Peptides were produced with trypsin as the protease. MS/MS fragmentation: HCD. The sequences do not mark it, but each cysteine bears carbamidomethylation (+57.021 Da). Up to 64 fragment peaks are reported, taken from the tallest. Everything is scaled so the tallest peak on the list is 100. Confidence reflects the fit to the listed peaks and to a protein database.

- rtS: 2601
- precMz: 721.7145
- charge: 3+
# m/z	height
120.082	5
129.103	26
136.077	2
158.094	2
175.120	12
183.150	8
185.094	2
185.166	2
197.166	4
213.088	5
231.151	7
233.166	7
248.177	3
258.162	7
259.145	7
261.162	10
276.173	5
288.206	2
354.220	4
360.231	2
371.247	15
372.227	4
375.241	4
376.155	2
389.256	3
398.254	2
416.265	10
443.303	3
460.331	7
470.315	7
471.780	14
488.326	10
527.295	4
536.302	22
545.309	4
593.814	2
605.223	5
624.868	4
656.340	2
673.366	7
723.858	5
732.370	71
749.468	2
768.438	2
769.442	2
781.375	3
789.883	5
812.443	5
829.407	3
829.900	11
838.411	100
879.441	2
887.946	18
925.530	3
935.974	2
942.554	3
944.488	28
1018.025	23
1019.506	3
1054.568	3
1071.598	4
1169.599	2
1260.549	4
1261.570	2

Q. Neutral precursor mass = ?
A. Multiplying (m/z − 1.00728) by 3 gives a neutral mass of 2162.122 Da.

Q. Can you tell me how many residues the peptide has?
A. It contains 17 residues.

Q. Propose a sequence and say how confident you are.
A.
1) KFLVPDYNDEIRQEQLR, probability 99%

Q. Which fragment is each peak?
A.
y13 2+: 838.411
y11 2+: 732.370
y15 2+: 944.488
y16 2+: 1018.025
y8 2+: 536.302
y14 2+: 887.946
b3-H2O: 371.247
y7 2+: 471.780
y1: 175.120
y13-NH3 2+: 829.900
b4: 488.326
y3: 416.265
int(FL): 261.162
int(FL-CO): 233.166
y5: 673.366
b4-H2O: 470.315
a4: 460.331
b2-NH3: 259.145
b2-H2O: 258.162
y12 2+: 789.883
b2: 276.173
Imm-F: 120.082
y11-NH3 2+: 723.858
int(PDYND): 605.223
int(PD): 213.088
y6-NH3: 812.443
y8: 1071.598
b3-NH3: 372.227
y4-H2O: 527.295
y4: 545.309
b3: 389.256
y7: 942.554
y12-NH3 2+: 781.375
y13-H2O 2+: 829.407
a2: 248.177
y8-NH3: 1054.568
y7-NH3: 925.530
y5-NH3: 656.340
Imm-Y: 136.077
y2: 288.206
int(PDY): 376.155
y1-NH3: 158.094
y9-NH3: 1169.599
int(FLV): 360.231
y3-H2O: 398.254
y15-NH3 2+: 935.974
y9 2+: 593.814
int(PD-CO): 185.094

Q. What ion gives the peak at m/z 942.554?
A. The ion observed at m/z 942.554 is y7. It represents the last 7 residues (IRQEQLR), charge 1+.

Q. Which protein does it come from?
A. KH domain-containing, RNA-binding, signal transduction-associated protein 2 (KHDRBS2, Q5VWX1), residues 157 to 173.

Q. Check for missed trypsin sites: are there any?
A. Yes; the enzyme missed 2, after K1 and R12.